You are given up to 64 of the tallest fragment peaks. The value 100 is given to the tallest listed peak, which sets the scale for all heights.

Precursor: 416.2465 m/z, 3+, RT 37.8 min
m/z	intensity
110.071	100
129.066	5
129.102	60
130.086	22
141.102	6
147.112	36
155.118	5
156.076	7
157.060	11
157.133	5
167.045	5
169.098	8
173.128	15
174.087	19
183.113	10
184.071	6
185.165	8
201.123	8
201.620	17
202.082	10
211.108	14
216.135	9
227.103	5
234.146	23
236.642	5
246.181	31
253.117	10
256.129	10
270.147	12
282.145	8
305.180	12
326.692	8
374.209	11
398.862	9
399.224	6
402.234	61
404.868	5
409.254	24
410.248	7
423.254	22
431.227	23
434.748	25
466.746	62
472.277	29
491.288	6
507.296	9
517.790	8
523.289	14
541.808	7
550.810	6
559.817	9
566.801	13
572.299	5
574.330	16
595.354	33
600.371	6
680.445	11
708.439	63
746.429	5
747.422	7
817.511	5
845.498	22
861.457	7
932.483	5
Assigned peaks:
110.071,immonium H
129.102,y1-18
130.086,y1-17
141.102,internal-PA-28
147.112,y1
169.098,internal-PA
185.165,a2
201.620,y4^2
216.135,y2-18
227.103,internal-PE
234.146,y2
256.129,internal-PAS
270.147,y5^2
305.180,y3
326.692,y6^2
402.234,y4
410.248,parent-18^3
423.254,b7^2
431.227,y8-17^2
507.296,b9^2
517.790,y9^2
541.808,b10-18^2
550.810,b10^2
574.330,y10^2
595.354,b5
680.445,a6
708.439,b6
845.498,b7
Best candidate: VIRPELHPASK
Reliability: confident, 99%
Calculated monoisotopic mass: 1245.7194 Da
Explained intensity: 59%
Cleavages seen: 8 of 10
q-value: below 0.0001
Observed mass: 1245.718 Da
Stretches of unproven order: R3-E5

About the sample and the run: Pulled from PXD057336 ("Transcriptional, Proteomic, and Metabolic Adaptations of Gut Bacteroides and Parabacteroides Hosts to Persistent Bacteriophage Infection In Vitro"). The enzyme used for digestion was trypsin. Mass spectrometer: Orbitrap Exploris 480. Fragmentation method: HCD.